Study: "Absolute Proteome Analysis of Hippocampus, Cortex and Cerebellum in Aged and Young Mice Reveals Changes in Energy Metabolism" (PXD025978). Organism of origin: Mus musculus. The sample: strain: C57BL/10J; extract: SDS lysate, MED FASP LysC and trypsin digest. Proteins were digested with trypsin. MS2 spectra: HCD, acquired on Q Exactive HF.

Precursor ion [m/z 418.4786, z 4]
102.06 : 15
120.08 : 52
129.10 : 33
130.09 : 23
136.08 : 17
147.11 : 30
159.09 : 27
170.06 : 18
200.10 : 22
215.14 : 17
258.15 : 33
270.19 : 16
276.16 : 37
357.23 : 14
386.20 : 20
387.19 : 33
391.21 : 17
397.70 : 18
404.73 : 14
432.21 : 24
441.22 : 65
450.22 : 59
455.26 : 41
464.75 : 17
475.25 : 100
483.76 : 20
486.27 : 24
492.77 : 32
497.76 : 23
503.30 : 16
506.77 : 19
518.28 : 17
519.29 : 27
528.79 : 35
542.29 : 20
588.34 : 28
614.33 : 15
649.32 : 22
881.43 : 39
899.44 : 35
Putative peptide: ELHRFESIAIAQEK (0.90)
Mods: none
Molecular formula: C74H119N21O23
Mass error: +3.9 ppm
Protein: Transmembrane protein 65 (Tmem65, Q4VAE3)
Position in protein: 84-97
Order not fixed by the main ion series: E1-S7, A11-Q12
Assigned peaks: 147.11 -> y1+ +K, 276.16 -> y2+ +E, 475.25 -> y4+ +AQ, 588.34 -> y5+ +I, 899.44 -> b7+, 450.22 -> b7++, 506.77 -> b8++ +I, 542.29 -> b9++ +A, 129.10 -> y1-H2O+, 130.09 -> y1-NH3+, 258.15 -> y2-H2O+, 386.20 -> y3-H2O+, 387.19 -> y3-NH3+, 518.28 -> b4-H2O+, 397.70 -> b6-H2O++, 881.43 -> b7-H2O+, 441.22 -> b7-H2O++, 497.76 -> b8-H2O++, 102.06 -> a1+, 215.14 -> a2+, 200.10 -> internal AQ, 120.08 -> imm. F